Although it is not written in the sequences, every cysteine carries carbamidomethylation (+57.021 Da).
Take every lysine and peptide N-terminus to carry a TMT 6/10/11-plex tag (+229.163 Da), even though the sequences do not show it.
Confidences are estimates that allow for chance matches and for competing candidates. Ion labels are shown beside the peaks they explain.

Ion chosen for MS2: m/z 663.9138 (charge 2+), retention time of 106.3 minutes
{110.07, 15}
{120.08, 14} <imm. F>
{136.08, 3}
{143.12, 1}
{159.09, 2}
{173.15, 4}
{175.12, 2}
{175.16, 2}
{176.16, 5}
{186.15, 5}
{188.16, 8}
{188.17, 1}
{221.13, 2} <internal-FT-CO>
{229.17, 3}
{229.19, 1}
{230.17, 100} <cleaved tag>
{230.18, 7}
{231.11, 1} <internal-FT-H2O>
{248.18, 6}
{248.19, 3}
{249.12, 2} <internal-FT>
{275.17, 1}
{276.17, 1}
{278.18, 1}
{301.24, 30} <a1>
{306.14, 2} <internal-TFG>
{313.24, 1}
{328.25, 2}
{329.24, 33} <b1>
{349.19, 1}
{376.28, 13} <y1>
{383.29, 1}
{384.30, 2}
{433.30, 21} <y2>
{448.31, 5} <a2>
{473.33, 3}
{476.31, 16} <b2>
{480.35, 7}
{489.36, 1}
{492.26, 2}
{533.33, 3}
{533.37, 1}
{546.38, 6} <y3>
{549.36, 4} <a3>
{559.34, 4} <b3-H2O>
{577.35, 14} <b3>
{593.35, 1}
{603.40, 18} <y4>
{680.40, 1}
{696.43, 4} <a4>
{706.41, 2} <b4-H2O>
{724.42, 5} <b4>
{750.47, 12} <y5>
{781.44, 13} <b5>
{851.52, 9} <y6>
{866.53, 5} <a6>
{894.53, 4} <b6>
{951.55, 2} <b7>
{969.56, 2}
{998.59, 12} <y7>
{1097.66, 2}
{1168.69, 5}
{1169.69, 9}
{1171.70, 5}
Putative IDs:
* VFTFGLGK (0.99)
Modified residues: only the fixed ones; Calculated mass: 1325.8113 Da; Precursor error: +1.3 ppm; Cleavages seen: 7 of 7; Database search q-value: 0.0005; Order taken from the database: none

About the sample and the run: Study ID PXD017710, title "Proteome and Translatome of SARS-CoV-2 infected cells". organism=Homo sapiens. The protease used was trypsin. Data were collected with HCD fragmentation on Q Exactive HF.